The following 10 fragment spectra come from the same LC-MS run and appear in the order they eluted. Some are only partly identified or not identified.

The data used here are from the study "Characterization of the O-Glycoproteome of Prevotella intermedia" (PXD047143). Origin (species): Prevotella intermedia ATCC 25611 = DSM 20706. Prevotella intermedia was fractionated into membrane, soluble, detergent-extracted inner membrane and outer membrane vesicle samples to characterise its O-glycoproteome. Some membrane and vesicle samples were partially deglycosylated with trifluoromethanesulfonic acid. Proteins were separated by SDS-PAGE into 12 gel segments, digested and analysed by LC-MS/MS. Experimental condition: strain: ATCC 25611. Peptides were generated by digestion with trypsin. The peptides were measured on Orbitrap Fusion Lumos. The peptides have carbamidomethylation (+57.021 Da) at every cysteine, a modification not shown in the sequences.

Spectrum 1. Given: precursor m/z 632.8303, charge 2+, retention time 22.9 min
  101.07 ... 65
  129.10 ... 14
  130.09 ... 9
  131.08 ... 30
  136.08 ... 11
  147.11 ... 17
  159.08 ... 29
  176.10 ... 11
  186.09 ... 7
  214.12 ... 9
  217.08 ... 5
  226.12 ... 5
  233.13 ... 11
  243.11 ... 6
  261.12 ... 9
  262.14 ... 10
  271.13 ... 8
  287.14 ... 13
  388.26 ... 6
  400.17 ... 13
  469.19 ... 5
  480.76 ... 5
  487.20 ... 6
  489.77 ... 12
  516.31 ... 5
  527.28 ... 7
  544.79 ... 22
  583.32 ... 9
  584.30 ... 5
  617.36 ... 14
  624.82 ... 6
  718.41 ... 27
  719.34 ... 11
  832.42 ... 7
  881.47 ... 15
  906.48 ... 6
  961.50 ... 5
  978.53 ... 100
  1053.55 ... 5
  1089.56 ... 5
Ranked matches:
- SAQPYTTQQIK - 0.99
Bonds covered: 8 of 10
Order not shown by the fragments: S1-A2, Q9-I10
Assigned peaks:
  101.07 ... 65 = imm. Q
  129.10 ... 14 = y1-H2O
  130.09 ... 9 = y1-NH3
  131.08 ... 30 = a2
  136.08 ... 11 = imm. Y
  147.11 ... 17 = y1
  159.08 ... 29 = b2
  176.10 ... 11 = n/a
  186.09 ... 7 = n/a
  214.12 ... 9 = n/a
  217.08 ... 5 = n/a
  226.12 ... 5 = int QP
  233.13 ... 11 = int PY-CO
  243.11 ... 6 = n/a
  261.12 ... 9 = int PY
  262.14 ... 10 = n/a
  271.13 ... 8 = n/a
  287.14 ... 13 = b3
  388.26 ... 6 = y3
  400.17 ... 13 = n/a
  469.19 ... 5 = n/a
  480.76 ... 5 = y8-H2O++
  487.20 ... 6 = n/a
  489.77 ... 12 = y8++
  516.31 ... 5 = y4
  527.28 ... 7 = n/a
  544.79 ... 22 = y9-H2O++
  583.32 ... 9 = n/a
  584.30 ... 5 = n/a
  617.36 ... 14 = y5
  624.82 ... 6 = n/a
  718.41 ... 27 = y6
  719.34 ... 11 = int PYTTQQ
  832.42 ... 7 = n/a
  881.47 ... 15 = y7
  906.48 ... 6 = n/a
  961.50 ... 5 = y8-NH3
  978.53 ... 100 = y8
  1053.55 ... 5 = n/a
  1089.56 ... 5 = y9-NH3

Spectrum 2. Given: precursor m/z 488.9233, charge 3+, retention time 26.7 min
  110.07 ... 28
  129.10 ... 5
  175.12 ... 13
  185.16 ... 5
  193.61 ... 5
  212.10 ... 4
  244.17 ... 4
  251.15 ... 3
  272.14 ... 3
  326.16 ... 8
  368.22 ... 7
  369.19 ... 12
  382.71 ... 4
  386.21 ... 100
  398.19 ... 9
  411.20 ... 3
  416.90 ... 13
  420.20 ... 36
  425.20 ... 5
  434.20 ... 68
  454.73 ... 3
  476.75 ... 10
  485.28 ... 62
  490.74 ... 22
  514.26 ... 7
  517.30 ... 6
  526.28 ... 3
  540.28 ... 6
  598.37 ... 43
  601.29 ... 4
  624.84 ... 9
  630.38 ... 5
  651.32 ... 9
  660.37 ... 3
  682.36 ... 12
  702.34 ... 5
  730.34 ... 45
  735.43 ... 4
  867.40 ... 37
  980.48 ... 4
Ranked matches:
- TDDRLEHLVPNR - 0.99
Bonds covered: 8 of 11
Order not shown by the fragments: D3-L5, P10-N11
Assigned peaks:
  110.07 ... 28 = imm. H
  129.10 ... 5 = n/a
  175.12 ... 13 = y1
  185.16 ... 5 = n/a
  193.61 ... 5 = y3++
  212.10 ... 4 = int PN
  244.17 ... 4 = n/a
  251.15 ... 3 = int HL
  272.14 ... 3 = y2-NH3
  326.16 ... 8 = n/a
  368.22 ... 7 = y6++
  369.19 ... 12 = y3-NH3
  382.71 ... 4 = n/a
  386.21 ... 100 = y3
  398.19 ... 9 = n/a
  411.20 ... 3 = n/a
  416.90 ... 13 = y10+++
  420.20 ... 36 = n/a
  425.20 ... 5 = b7-H2O++
  434.20 ... 68 = b7++
  454.73 ... 3 = n/a
  476.75 ... 10 = n/a
  485.28 ... 62 = y4
  490.74 ... 22 = b8++
  514.26 ... 7 = int DRLE
  517.30 ... 6 = n/a
  526.28 ... 3 = n/a
  540.28 ... 6 = b9++
  598.37 ... 43 = y5
  601.29 ... 4 = b5
  624.84 ... 9 = y10++
  630.38 ... 5 = n/a
  651.32 ... 9 = n/a
  660.37 ... 3 = n/a
  682.36 ... 12 = y11++
  702.34 ... 5 = a6
  730.34 ... 45 = b6
  735.43 ... 4 = y6
  867.40 ... 37 = b7
  980.48 ... 4 = b8

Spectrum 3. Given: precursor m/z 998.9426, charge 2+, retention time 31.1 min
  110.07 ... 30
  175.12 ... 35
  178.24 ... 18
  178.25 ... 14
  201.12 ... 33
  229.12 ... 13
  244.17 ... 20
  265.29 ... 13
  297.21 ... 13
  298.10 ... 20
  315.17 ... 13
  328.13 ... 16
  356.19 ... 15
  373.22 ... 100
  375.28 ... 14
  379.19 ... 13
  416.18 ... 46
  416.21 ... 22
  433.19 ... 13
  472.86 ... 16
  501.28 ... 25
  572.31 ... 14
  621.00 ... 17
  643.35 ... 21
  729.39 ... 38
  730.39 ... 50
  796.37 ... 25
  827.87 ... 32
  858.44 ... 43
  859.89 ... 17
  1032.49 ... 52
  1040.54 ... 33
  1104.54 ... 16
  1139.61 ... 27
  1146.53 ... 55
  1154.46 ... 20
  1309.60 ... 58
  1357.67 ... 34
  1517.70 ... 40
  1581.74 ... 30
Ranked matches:
- FMHCSMVVM(ox)EPETGAVR - 0.80
- FMHCSM(ox)VVMEPETGAVR - 0.05
The peaks do not settle the modification site.
Assigned peaks under the best match:
  110.07 ... 30 = imm. H
  175.12 ... 35 = y1
  178.24 ... 18 = n/a
  178.25 ... 14 = n/a
  201.12 ... 33 = n/a
  229.12 ... 13 = n/a
  244.17 ... 20 = n/a
  265.29 ... 13 = n/a
  297.21 ... 13 = n/a
  298.10 ... 20 = n/a
  315.17 ... 13 = n/a
  328.13 ... 16 = n/a
  356.19 ... 15 = n/a
  373.22 ... 100 = n/a
  375.28 ... 14 = n/a
  379.19 ... 13 = n/a
  416.18 ... 46 = b3
  416.21 ... 22 = n/a
  433.19 ... 13 = n/a
  472.86 ... 16 = n/a
  501.28 ... 25 = n/a
  572.31 ... 14 = n/a
  621.00 ... 17 = n/a
  643.35 ... 21 = n/a
  729.39 ... 38 = y7
  730.39 ... 50 = n/a
  796.37 ... 25 = n/a
  827.87 ... 32 = n/a
  858.44 ... 43 = y8
  859.89 ... 17 = y15++
  1032.49 ... 52 = n/a
  1040.54 ... 33 = y10-CH4SO
  1104.54 ... 16 = y10
  1139.61 ... 27 = y11-CH4SO
  1146.53 ... 55 = n/a
  1154.46 ... 20 = n/a
  1309.60 ... 58 = n/a
  1357.67 ... 34 = y13-CH4SO
  1517.70 ... 40 = y14-CH4SO
  1581.74 ... 30 = y14

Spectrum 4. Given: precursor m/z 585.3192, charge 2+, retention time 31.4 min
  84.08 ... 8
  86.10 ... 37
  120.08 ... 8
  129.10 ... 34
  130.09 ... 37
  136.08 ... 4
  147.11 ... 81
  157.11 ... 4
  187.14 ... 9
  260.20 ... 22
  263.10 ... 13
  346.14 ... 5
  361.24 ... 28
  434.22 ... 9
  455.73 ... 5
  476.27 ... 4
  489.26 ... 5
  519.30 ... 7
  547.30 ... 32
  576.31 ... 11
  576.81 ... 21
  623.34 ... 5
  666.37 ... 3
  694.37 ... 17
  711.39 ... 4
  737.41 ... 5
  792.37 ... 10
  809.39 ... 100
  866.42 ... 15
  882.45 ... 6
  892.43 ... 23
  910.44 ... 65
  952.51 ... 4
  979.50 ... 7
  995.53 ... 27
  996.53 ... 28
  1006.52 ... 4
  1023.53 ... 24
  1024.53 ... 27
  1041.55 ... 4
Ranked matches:
- RNYIFDTIK - 0.99
Bonds covered: 6 of 8
Order not shown by the fragments: R1-Y3
Assigned peaks:
  84.08 ... 8 = imm. K-NH3
  86.10 ... 37 = imm. L/I
  120.08 ... 8 = imm. F
  129.10 ... 34 = y1-H2O
  130.09 ... 37 = y1-NH3
  136.08 ... 4 = imm. Y
  147.11 ... 81 = y1
  157.11 ... 4 = n/a
  187.14 ... 9 = n/a
  260.20 ... 22 = y2
  263.10 ... 13 = int FD
  346.14 ... 5 = n/a
  361.24 ... 28 = y3
  434.22 ... 9 = b3
  455.73 ... 5 = b7++
  476.27 ... 4 = y4
  489.26 ... 5 = n/a
  519.30 ... 7 = a4
  547.30 ... 32 = b4
  576.31 ... 11 = parent-H2O++
  576.81 ... 21 = n/a
  623.34 ... 5 = y5
  666.37 ... 3 = a5
  694.37 ... 17 = b5
  711.39 ... 4 = n/a
  737.41 ... 5 = n/a
  792.37 ... 10 = b6-NH3
  809.39 ... 100 = b6
  866.42 ... 15 = n/a
  882.45 ... 6 = a7
  892.43 ... 23 = b7-H2O
  910.44 ... 65 = b7
  952.51 ... 4 = n/a
  979.50 ... 7 = n/a
  995.53 ... 27 = a8
  996.53 ... 28 = a8 isotope
  1006.52 ... 4 = n/a
  1023.53 ... 24 = b8
  1024.53 ... 27 = b8 isotope
  1041.55 ... 4 = n/a

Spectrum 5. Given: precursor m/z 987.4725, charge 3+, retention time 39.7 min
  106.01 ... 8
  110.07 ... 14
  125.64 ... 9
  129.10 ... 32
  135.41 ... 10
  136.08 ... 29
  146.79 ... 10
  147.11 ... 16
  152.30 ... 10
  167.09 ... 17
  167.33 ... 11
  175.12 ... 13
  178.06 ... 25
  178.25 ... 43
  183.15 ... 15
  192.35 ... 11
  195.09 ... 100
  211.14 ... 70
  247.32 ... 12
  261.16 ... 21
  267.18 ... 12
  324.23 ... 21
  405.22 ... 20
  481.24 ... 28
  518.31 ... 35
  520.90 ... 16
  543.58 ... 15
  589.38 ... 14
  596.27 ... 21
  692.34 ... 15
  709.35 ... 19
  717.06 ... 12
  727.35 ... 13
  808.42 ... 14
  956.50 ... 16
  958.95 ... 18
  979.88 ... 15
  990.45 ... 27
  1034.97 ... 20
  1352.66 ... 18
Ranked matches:
- GHPLIYGGVSPGSM(ox)GQDAGHAFVIDGYNK - 0.90
Bonds covered: 10 of 28
Order not shown by the fragments: G1-H2, P3-L4, Y6-S10, P11-F22, G26-Y27
Assigned peaks:
  106.01 ... 8 = n/a
  110.07 ... 14 = imm. H
  125.64 ... 9 = n/a
  129.10 ... 32 = y1-H2O
  135.41 ... 10 = n/a
  136.08 ... 29 = imm. Y
  146.79 ... 10 = n/a
  147.11 ... 16 = y1
  152.30 ... 10 = n/a
  167.09 ... 17 = a2
  167.33 ... 11 = n/a
  175.12 ... 13 = n/a
  178.06 ... 25 = n/a
  178.25 ... 43 = n/a
  183.15 ... 15 = int PL-CO
  192.35 ... 11 = n/a
  195.09 ... 100 = b2
  211.14 ... 70 = int PL
  247.32 ... 12 = n/a
  261.16 ... 21 = y2
  267.18 ... 12 = n/a
  324.23 ... 21 = int PLI
  405.22 ... 20 = b4
  481.24 ... 28 = y4
  518.31 ... 35 = b5
  520.90 ... 16 = n/a
  543.58 ... 15 = n/a
  589.38 ... 14 = n/a
  596.27 ... 21 = y5
  692.34 ... 15 = n/a
  709.35 ... 19 = y6
  717.06 ... 12 = n/a
  727.35 ... 13 = n/a
  808.42 ... 14 = y7
  956.50 ... 16 = n/a
  958.95 ... 18 = b20-H2O++
  979.88 ... 15 = n/a
  990.45 ... 27 = y19++
  1034.97 ... 20 = n/a
  1352.66 ... 18 = n/a

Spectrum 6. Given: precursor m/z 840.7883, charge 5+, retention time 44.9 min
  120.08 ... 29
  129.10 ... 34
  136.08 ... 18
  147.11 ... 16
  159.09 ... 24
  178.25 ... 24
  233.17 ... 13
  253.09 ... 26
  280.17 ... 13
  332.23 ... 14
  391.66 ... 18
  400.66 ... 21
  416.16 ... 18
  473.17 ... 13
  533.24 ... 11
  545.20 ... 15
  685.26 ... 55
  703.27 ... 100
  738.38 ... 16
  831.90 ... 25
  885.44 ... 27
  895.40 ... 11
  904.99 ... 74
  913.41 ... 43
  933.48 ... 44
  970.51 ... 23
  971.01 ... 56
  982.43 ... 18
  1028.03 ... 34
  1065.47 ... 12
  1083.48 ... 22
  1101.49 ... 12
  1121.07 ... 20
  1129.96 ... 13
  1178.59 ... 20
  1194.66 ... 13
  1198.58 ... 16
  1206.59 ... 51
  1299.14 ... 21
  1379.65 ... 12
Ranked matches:
- DHYEGTPLSTLNDCGQGNWDMPYRPTPLVFEYNGKK - 0.99
Bonds covered: 18 of 35
Order not shown by the fragments: D1-H2, G5-T6, S9-T10, L11-C14, G15-Q16, G17-N18, P22-T26, P27-V29, E31-N33, G34-K35
Assigned peaks:
  120.08 ... 29 = imm. F
  129.10 ... 34 = y1-H2O
  136.08 ... 18 = imm. Y
  147.11 ... 16 = y1
  159.09 ... 24 = imm. W
  178.25 ... 24 = n/a
  233.17 ... 13 = n/a
  253.09 ... 26 = b2
  280.17 ... 13 = n/a
  332.23 ... 14 = y3
  391.66 ... 18 = b7-H2O++
  400.66 ... 21 = b7++
  416.16 ... 18 = b3
  473.17 ... 13 = n/a
  533.24 ... 11 = n/a
  545.20 ... 15 = b4
  685.26 ... 55 = b6-H2O
  703.27 ... 100 = b6
  738.38 ... 16 = y6
  831.90 ... 25 = n/a
  885.44 ... 27 = y7
  895.40 ... 11 = b8-H2O
  904.99 ... 74 = y15++
  913.41 ... 43 = b8
  933.48 ... 44 = n/a
  970.51 ... 23 = y16++
  971.01 ... 56 = n/a
  982.43 ... 18 = b9-H2O
  1028.03 ... 34 = y17++
  1065.47 ... 12 = n/a
  1083.48 ... 22 = b10-H2O
  1101.49 ... 12 = b10
  1121.07 ... 20 = y18++
  1129.96 ... 13 = n/a
  1178.59 ... 20 = n/a
  1194.66 ... 13 = y10
  1198.58 ... 16 = n/a
  1206.59 ... 51 = y20++
  1299.14 ... 21 = y22++
  1379.65 ... 12 = n/a

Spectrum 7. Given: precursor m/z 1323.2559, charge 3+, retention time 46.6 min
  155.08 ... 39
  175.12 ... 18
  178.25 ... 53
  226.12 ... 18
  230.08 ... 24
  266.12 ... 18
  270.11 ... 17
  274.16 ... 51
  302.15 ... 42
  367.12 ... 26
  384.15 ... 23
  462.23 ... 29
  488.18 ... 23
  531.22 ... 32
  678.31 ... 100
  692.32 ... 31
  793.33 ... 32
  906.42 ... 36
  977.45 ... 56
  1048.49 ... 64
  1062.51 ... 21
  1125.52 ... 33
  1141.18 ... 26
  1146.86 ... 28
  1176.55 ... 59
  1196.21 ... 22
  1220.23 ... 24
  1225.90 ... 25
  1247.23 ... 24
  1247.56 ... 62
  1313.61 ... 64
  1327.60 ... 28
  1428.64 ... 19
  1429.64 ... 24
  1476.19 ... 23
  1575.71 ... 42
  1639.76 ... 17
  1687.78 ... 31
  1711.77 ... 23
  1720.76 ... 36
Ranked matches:
- NDPGFPQM(ox)EGKLDEEELGNYLFDHQAALDSEGTER - 0.90
Bonds covered: 14 of 34
Order not shown by the fragments: N1-D2, P3-G4, P6-L21, S30-E31, G32-E34
Assigned peaks:
  155.08 ... 39 = int PG
  175.12 ... 18 = y1
  178.25 ... 53 = n/a
  226.12 ... 18 = int PQ
  230.08 ... 24 = b2
  266.12 ... 18 = int HQ
  270.11 ... 17 = int DPG
  274.16 ... 51 = n/a
  302.15 ... 42 = int PGF
  367.12 ... 26 = b4-NH3
  384.15 ... 23 = b4
  462.23 ... 29 = y4
  488.18 ... 23 = n/a
  531.22 ... 32 = b5
  678.31 ... 100 = y6
  692.32 ... 31 = n/a
  793.33 ... 32 = y7
  906.42 ... 36 = y8
  977.45 ... 56 = y9
  1048.49 ... 64 = y10
  1062.51 ... 21 = n/a
  1125.52 ... 33 = n/a
  1141.18 ... 26 = n/a
  1146.86 ... 28 = n/a
  1176.55 ... 59 = y11
  1196.21 ... 22 = n/a
  1220.23 ... 24 = n/a
  1225.90 ... 25 = n/a
  1247.23 ... 24 = n/a
  1247.56 ... 62 = n/a
  1313.61 ... 64 = y12
  1327.60 ... 28 = n/a
  1428.64 ... 19 = y13
  1429.64 ... 24 = y13 isotope
  1476.19 ... 23 = n/a
  1575.71 ... 42 = y14
  1639.76 ... 17 = n/a
  1687.78 ... 31 = n/a
  1711.77 ... 23 = n/a
  1720.76 ... 36 = n/a

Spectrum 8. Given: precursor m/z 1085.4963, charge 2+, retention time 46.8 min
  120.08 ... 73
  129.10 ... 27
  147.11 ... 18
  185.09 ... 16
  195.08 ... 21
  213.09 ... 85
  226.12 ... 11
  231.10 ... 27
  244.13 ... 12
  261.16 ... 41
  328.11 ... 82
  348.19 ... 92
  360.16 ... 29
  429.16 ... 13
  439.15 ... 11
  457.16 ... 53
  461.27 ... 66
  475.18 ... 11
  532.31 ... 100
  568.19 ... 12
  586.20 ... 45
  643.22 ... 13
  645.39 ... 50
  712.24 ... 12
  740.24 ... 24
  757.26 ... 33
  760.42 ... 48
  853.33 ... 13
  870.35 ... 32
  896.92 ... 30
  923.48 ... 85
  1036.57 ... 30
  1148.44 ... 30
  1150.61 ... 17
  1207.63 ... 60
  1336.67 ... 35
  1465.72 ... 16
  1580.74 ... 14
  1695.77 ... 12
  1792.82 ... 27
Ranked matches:
- ETFPDDEEGNIYDIALSNK - 0.99
Bonds covered: 17 of 18
Order not shown by the fragments: E1-T2
Assigned peaks:
  120.08 ... 73 = imm. F
  129.10 ... 27 = y1-H2O
  147.11 ... 18 = y1
  185.09 ... 16 = n/a
  195.08 ... 21 = n/a
  213.09 ... 85 = b2-H2O
  226.12 ... 11 = n/a
  231.10 ... 27 = b2
  244.13 ... 12 = y2-NH3
  261.16 ... 41 = y2
  328.11 ... 82 = int PDD
  348.19 ... 92 = y3
  360.16 ... 29 = b3-H2O
  429.16 ... 13 = n/a
  439.15 ... 11 = n/a
  457.16 ... 53 = int PDDE
  461.27 ... 66 = y4
  475.18 ... 11 = int FPDD
  532.31 ... 100 = y5
  568.19 ... 12 = n/a
  586.20 ... 45 = int PDDEE
  643.22 ... 13 = int PDDEEG
  645.39 ... 50 = y6
  712.24 ... 12 = n/a
  740.24 ... 24 = n/a
  757.26 ... 33 = n/a
  760.42 ... 48 = y7
  853.33 ... 13 = n/a
  870.35 ... 32 = n/a
  896.92 ... 30 = y16++
  923.48 ... 85 = y8
  1036.57 ... 30 = y9
  1148.44 ... 30 = n/a
  1150.61 ... 17 = y10
  1207.63 ... 60 = y11
  1336.67 ... 35 = y12
  1465.72 ... 16 = y13
  1580.74 ... 14 = y14
  1695.77 ... 12 = y15
  1792.82 ... 27 = y16

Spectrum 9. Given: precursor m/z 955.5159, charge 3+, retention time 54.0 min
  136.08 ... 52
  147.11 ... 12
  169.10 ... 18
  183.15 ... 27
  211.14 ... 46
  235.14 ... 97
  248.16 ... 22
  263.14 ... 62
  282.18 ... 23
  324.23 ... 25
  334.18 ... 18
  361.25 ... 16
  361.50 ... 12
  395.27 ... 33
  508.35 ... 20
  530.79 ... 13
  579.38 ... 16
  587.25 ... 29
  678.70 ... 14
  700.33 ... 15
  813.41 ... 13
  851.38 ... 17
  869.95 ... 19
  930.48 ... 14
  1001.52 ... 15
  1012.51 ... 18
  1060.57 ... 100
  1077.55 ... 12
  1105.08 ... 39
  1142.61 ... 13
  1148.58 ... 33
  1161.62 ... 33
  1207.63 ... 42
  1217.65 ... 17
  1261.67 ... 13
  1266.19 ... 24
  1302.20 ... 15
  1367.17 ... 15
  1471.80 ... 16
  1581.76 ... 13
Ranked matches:
- YVAPLLALLGDGHTHVFPPYNDILTK - 0.90
Bonds covered: 10 of 25
Order not shown by the fragments: Y1-V2, L5-L8, L9-D11, G12-V16, P18-I23
Assigned peaks:
  136.08 ... 52 = imm. Y
  147.11 ... 12 = y1
  169.10 ... 18 = int AP
  183.15 ... 27 = int PL-CO
  211.14 ... 46 = int PL
  235.14 ... 97 = a2
  248.16 ... 22 = y2
  263.14 ... 62 = b2
  282.18 ... 23 = int APL
  324.23 ... 25 = int PLL
  334.18 ... 18 = b3
  361.25 ... 16 = y3
  361.50 ... 12 = n/a
  395.27 ... 33 = int APLL
  508.35 ... 20 = int PLLAL
  530.79 ... 13 = y9++
  579.38 ... 16 = n/a
  587.25 ... 29 = int PPYND
  678.70 ... 14 = n/a
  700.33 ... 15 = int PPYNDI
  813.41 ... 13 = n/a
  851.38 ... 17 = n/a
  869.95 ... 19 = y15++
  930.48 ... 14 = n/a
  1001.52 ... 15 = n/a
  1012.51 ... 18 = y18++
  1060.57 ... 100 = y9
  1077.55 ... 12 = n/a
  1105.08 ... 39 = n/a
  1142.61 ... 13 = n/a
  1148.58 ... 33 = n/a
  1161.62 ... 33 = n/a
  1207.63 ... 42 = y10
  1217.65 ... 17 = y22++
  1261.67 ... 13 = n/a
  1266.19 ... 24 = y23++
  1302.20 ... 15 = n/a
  1367.17 ... 15 = n/a
  1471.80 ... 16 = n/a
  1581.76 ... 13 = n/a

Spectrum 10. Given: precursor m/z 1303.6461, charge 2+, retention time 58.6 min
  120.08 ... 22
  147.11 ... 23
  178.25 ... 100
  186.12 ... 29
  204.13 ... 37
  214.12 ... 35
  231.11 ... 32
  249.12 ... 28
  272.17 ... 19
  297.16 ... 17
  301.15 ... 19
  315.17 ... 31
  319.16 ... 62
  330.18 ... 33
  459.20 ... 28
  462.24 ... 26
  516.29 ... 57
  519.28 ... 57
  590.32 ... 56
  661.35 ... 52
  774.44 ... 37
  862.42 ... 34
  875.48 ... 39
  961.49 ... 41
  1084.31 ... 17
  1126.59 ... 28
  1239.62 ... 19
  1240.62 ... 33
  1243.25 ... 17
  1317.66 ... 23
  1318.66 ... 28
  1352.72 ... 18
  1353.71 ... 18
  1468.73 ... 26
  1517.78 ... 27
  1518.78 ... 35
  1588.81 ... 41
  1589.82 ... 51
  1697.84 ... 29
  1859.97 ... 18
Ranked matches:
- NFQSVGNGTIASIENIVSCVPFPR - 0.90
Bonds covered: 8 of 23
Order not shown by the fragments: N1-N7, G8-I10, S12-I13, E14-I16, S18-V20, P21-F22, P23-R24
Assigned peaks:
  120.08 ... 22 = imm. F
  147.11 ... 23 = n/a
  178.25 ... 100 = n/a
  186.12 ... 29 = n/a
  204.13 ... 37 = n/a
  214.12 ... 35 = n/a
  231.11 ... 32 = n/a
  249.12 ... 28 = n/a
  272.17 ... 19 = y2
  297.16 ... 17 = int QSV-H2O
  301.15 ... 19 = n/a
  315.17 ... 31 = int QSV
  319.16 ... 62 = n/a
  330.18 ... 33 = n/a
  459.20 ... 28 = b4-H2O
  462.24 ... 26 = n/a
  516.29 ... 57 = y4
  519.28 ... 57 = n/a
  590.32 ... 56 = n/a
  661.35 ... 52 = n/a
  774.44 ... 37 = n/a
  862.42 ... 34 = y7
  875.48 ... 39 = n/a
  961.49 ... 41 = y8
  1084.31 ... 17 = n/a
  1126.59 ... 28 = n/a
  1239.62 ... 19 = n/a
  1240.62 ... 33 = n/a
  1243.25 ... 17 = n/a
  1317.66 ... 23 = y11
  1318.66 ... 28 = y11 isotope
  1352.72 ... 18 = n/a
  1353.71 ... 18 = n/a
  1468.73 ... 26 = n/a
  1517.78 ... 27 = y13
  1518.78 ... 35 = y13 isotope
  1588.81 ... 41 = y14
  1589.82 ... 51 = y14 isotope
  1697.84 ... 29 = n/a
  1859.97 ... 18 = y17
Further peaks fit a co-eluting peptide: FTVNVSNFGTADINSYTLAASIDGK, 2+, precursor 1303.14. Ions: 147.11 (y1), 204.13 (y2), 249.12 (b2), 319.16 (y3), 462.24 (b4), 519.28 (y5), 590.32 (y6), 661.35 (y7), 875.48 (y9), 1239.62 (y12)